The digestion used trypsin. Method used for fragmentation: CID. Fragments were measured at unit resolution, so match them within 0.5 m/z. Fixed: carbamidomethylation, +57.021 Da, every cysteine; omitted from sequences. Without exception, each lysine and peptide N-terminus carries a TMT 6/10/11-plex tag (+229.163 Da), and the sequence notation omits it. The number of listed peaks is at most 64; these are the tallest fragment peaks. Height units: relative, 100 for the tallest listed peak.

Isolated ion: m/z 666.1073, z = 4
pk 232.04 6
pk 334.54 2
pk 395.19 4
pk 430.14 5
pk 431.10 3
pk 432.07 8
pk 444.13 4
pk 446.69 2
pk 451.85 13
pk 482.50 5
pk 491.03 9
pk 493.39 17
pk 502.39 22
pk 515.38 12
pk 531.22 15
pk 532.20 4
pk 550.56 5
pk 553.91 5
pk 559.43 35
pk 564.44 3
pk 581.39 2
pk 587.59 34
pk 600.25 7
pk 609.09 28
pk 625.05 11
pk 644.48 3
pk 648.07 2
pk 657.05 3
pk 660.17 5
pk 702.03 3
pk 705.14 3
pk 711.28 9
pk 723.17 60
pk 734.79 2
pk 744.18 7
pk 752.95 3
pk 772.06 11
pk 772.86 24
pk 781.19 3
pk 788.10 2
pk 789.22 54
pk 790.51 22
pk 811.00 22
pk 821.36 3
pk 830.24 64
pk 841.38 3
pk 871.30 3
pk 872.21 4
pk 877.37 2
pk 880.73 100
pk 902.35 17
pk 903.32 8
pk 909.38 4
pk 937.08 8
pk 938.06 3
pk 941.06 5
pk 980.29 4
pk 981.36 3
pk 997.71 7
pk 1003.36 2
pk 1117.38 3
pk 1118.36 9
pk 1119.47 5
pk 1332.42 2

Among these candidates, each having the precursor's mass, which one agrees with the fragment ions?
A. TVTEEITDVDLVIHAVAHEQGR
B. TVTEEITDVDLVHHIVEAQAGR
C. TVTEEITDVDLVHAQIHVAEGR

TVTEEITDVDLVHAQIHVAEGR, listed as C. Ion types: b and y; matched: 26 for A, 32 for B and 36 for C.

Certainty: almost certain, 99%
Fragment ions:
m/z 232.04: y2
m/z 334.54: y6++
m/z 430.14: b2
m/z 432.07: y4
m/z 451.85: b6++
m/z 491.03: y9++
m/z 502.39: b7++
m/z 515.38: y14+++
m/z 531.22: b3 or y5
m/z 559.43: y10++
m/z 587.59: y16+++
m/z 609.09: y11++ or b9++
m/z 625.05: y17+++
m/z 660.17: b4
m/z 711.28: y19+++ or b17+++
m/z 723.17: b11++ or y13++
m/z 772.86: b12++ or y14++
m/z 781.19: y7
m/z 789.22: b5
m/z 811.00: b20+++
m/z 830.24: y15++
m/z 841.38: b13++
m/z 871.30: y16-H2O++
m/z 880.73: y16++
m/z 902.35: b6
m/z 903.32: b6 isotope
m/z 909.38: y8
m/z 937.08: y17++
m/z 941.06: b15++
m/z 980.29: y9
m/z 981.36: y9 isotope
m/z 1003.36: b7
m/z 1117.38: y10
m/z 1118.36: b8
m/z 1119.47: b8 isotope
m/z 1332.42: b10